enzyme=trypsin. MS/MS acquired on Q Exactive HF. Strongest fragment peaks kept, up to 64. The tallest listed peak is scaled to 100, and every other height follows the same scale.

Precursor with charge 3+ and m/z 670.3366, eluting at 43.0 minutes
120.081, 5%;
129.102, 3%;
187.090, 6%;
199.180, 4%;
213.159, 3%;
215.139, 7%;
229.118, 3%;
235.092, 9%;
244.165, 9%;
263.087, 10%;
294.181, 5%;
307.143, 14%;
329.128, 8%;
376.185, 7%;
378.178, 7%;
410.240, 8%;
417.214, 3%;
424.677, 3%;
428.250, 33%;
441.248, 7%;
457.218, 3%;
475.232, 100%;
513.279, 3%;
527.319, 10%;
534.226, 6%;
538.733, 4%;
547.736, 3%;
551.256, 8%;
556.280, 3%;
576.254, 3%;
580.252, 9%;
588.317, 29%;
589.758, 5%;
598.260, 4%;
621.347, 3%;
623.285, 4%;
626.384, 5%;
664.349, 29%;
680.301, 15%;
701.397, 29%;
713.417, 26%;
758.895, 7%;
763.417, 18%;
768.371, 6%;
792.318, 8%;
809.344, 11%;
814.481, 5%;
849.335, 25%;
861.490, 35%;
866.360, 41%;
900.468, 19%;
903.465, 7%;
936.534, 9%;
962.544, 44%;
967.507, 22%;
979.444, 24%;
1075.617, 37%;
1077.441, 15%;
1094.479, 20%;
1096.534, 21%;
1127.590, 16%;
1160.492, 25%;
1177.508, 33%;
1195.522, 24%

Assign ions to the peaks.
y_4 = 475.232, b_8 = 866.360, b_11-H2O = 1177.508, y_5 = 588.317, y_6 = 701.397, b_8-NH3 = 849.335, b_11 = 1195.522, b_9 = 979.444, b_10 = 1094.479, b_10-NH3 = 1077.441, b_6 = 680.301, y_2 = 307.143, b_7 = 809.344, PAC(cam) internal = 329.128, b_7-NH3 = 792.318, b_5 = 551.256, TL internal = 215.139, b_14-H2O²⁺ = 758.895, y_3 = 378.178, b_5-NH3 = 534.226, b_11-NH3²⁺ = 589.758, y_7 = 814.481, b_11²⁺ = 598.260, b_10-H2O²⁺ = 538.733, b_8-H2O²⁺ = 424.677, b_10²⁺ = 547.736, LD internal = 229.118, y_4-H2O = 457.218, y_1-H2O = 129.102

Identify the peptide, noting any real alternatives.
QDHGLEEGLDTLLIPAC(cam)K
ID confidence: 99%

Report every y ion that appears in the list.
y2, y3, y4, y5, y6 and y7.

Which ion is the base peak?
m/z 475.232 = y_4; the last 4 residues (PACK), charge 1+.